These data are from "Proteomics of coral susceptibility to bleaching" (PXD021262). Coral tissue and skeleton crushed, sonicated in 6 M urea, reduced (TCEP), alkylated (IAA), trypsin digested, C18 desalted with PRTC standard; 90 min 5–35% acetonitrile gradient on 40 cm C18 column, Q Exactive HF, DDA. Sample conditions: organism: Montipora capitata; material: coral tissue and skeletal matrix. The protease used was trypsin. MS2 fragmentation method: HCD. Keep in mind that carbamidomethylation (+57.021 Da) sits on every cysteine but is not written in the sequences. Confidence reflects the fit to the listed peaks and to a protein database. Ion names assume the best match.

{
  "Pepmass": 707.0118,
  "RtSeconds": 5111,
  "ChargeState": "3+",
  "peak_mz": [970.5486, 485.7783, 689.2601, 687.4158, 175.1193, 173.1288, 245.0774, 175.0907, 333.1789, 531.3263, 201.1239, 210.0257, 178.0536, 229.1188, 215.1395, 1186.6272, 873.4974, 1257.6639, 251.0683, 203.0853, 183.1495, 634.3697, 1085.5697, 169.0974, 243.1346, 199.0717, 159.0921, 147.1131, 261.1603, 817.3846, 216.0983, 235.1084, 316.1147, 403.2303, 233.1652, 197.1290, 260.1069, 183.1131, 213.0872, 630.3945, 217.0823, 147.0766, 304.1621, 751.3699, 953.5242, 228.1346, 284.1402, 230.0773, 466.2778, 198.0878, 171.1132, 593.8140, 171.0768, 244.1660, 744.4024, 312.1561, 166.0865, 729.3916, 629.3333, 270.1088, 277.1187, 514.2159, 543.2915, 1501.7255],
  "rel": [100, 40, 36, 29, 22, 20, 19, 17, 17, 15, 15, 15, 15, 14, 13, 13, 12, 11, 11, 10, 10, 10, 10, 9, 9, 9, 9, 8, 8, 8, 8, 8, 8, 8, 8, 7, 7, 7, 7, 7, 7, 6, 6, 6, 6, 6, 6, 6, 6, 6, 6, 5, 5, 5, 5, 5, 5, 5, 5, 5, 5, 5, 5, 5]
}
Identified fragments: 159.0921 (imm(W)), 173.1288 (int SL-28), 175.0907 (a2), 175.1193 (y1), 183.1131 (int SL-18), 198.0878 (int QS-18), 199.0717 (int TD-18), 201.1239 (int SL), 203.0853 (b2), 213.0872 (int DP), 216.0983 (int QS), 217.0823 (int TD), 229.1188 (int LD), 245.0774 (int DE), 260.1069 (int MQ), 284.1402 (int PW), 304.1621 (y2), 316.1147 (int DEA), 403.2303 (y3), 485.7783 (y8(2+)), 531.3263 (y4), 543.2915 (y9(2+)), 593.8140 (y10(2+)), 629.3333 (y11(2+)), 630.3945 (y5), 687.4158 (y6), 751.3699 (y13(2+)), 873.4974 (y7), 953.5242 (y8-17), 970.5486 (y8), 1085.5697 (y9), 1186.6272 (y10), 1257.6639 (y11), 1501.7255 (y13)
Proposed peptides:
1. AMQSSLDEATDPWGVKVER [confident, 99%]
Modified residues: none | Calculated mass: 2118.0052 Da | Intensity explained: 64% | Neutral mass: 2118.014 Da | Order not shown by the fragments: A1-M2, Q3-L6, D7-E8